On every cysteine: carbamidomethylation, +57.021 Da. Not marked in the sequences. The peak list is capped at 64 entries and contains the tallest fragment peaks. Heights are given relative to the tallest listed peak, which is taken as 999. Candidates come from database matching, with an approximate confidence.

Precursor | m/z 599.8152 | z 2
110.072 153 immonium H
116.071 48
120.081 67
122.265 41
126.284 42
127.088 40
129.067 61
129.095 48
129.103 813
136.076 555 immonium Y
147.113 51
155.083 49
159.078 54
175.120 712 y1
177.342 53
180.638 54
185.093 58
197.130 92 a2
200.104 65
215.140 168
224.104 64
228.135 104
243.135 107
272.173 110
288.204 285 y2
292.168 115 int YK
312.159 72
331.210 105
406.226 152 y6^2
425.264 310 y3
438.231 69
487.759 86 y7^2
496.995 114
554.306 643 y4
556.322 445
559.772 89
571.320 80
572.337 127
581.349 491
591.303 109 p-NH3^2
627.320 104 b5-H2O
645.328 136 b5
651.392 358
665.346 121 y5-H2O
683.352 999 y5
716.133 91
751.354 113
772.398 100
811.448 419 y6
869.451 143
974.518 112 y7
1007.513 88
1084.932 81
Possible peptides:
1. (pyro)-QLYKEEHLR (secure)
Mods: cyclisation to pyroglutamate on the N-terminus
Explained intensity: 52%
Bond coverage: 7 of 8
Source protein: Exocyst complex component 3 (EXOC3, O60645)
Residues: 470-478
Protein's organism: Homo sapiens
Measured neutral mass: 1197.616 Da

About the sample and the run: The specimen is from Homo sapiens. For these spectra the fragmentation method was HCD.